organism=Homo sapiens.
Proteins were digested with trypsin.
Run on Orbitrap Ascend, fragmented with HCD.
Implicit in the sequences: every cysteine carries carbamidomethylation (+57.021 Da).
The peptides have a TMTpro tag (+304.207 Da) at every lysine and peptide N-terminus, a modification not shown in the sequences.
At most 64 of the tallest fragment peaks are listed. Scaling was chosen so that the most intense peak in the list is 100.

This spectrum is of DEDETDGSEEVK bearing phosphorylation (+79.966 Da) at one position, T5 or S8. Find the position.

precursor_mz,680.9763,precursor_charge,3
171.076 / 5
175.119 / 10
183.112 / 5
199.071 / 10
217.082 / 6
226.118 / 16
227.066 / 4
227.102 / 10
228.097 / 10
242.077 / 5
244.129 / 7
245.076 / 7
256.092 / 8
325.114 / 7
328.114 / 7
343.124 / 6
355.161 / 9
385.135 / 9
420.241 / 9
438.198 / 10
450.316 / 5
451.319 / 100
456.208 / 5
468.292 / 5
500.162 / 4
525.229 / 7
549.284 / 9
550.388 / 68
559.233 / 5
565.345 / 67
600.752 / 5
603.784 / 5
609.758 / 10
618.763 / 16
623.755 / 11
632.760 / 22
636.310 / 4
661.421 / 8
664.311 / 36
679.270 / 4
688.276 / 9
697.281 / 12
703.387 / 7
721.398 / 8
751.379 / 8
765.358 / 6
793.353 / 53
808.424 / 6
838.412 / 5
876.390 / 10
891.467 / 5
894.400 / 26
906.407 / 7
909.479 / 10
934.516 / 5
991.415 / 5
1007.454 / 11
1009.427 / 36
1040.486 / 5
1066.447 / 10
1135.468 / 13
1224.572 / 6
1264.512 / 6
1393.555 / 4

Agreement with b5 at 894.400, b6 at 1009.427 and b7 at 1066.447 is found for S8 but not for T5. The modification resides on S8; written in full, DEDETDGS(ph)EEVK.

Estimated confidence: 0.99
Ion assignments: internal TD-H2O = 199.071; internal TD = 217.082; internal ED-H2O = 227.066; internal ED = 245.076; b1 = 420.241; y1 = 451.319; b2 = 549.284; y2 = 550.388; a3 = 636.310; y3-H2O = 661.421; b3 = 664.311; a4 = 765.358; b4 = 793.353; b5-H2O = 876.390; b5 = 894.400; y6-H3PO4 = 934.516; b6-H2O = 991.415; b6 = 1009.427; b7 = 1066.447; b8-H3PO4 = 1135.468; b9-H3PO4 = 1264.512; b10-H3PO4 = 1393.555